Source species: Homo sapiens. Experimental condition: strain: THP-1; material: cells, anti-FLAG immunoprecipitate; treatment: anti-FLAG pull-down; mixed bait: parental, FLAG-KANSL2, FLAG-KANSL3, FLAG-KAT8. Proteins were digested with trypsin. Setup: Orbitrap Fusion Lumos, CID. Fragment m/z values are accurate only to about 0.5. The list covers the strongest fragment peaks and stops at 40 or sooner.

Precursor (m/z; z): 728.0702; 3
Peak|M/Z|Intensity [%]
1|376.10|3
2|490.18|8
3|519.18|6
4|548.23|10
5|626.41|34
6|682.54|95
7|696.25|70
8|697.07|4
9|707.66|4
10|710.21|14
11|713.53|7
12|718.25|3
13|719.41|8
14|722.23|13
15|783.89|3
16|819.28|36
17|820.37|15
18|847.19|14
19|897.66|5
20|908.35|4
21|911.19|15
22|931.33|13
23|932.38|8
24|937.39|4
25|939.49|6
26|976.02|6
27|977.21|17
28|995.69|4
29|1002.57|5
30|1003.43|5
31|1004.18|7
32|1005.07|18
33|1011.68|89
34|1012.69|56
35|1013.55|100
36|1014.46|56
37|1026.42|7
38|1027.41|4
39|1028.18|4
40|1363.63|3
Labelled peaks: 490.18 -> y4, 931.33 -> y8, 1363.63 -> y9, 682.54 -> y9++, 911.19 -> y14++, 819.28 -> b6, 626.41 -> b7++, 718.25 -> b9++, 847.19 -> b11++, 897.66 -> b12++, 995.69 -> b14-H2O++, 722.23 -> parent-H2O+++, 820.37 -> b6 M+1, 932.38 -> y8 M+1
Leading candidate: [TMTpro]-GPSASDK[TMTpro]PSQETLTR, probability 99%
Elemental formula: C80[13C]14H158N22[15N]4O32
Theoretical neutral mass: 2181.1887 Da
Mass error: +0.1 ppm
Share of listed intensity explained: 34%
Species: Homo sapiens
Neutral mass: 2181.189 Da